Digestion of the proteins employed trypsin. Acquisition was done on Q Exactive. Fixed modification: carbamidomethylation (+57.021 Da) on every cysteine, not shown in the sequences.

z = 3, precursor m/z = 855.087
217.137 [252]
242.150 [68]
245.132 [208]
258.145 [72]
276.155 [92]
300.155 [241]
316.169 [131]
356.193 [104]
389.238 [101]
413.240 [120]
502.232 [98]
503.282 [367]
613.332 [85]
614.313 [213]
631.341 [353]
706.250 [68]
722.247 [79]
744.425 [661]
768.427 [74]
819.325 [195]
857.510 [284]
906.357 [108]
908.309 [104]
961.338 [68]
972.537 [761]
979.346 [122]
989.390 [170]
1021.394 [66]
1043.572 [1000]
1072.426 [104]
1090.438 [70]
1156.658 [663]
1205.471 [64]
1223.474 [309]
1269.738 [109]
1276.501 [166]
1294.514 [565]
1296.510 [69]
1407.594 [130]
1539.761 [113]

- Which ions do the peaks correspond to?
  y2 +EK = 276.155, y3 +L = 389.238, y4 +N = 503.282, y5 +Q = 631.341, y6 +I = 744.425, y7 +I = 857.510, y8 +D = 972.537, y9 +A = 1043.572, y10 +L = 1156.658, y11 +I = 1269.738, b2 +IM = 245.132, b3 +A = 316.169, b5 +AD = 502.232, b8 +SN(deam)D = 819.325, b9 +S = 906.357, b12 +TTD = 1223.474, b13 +A = 1294.514, b14 +I = 1407.594, y2-H2O = 258.145, y5-H2O = 613.332, y5-NH3 = 614.313, b10-H2O = 989.390, b11-H2O = 1090.438, b12-H2O = 1205.471, b13-H2O = 1276.501, a2 = 217.137, int IQ = 242.150, int DAI = 300.155, int IQN = 356.193, int DAIL = 413.240

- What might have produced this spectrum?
  1. IMAADSN(deam)DSTTDAILADIIQNLEK | 95%

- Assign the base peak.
  m/z 1043.572 is due to y9, that is, the last 9 residues (ADIIQNLEK), charge 1+.

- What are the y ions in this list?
  y2, y3, y4, y5, y6, y7, y8, y9, y10 and y11.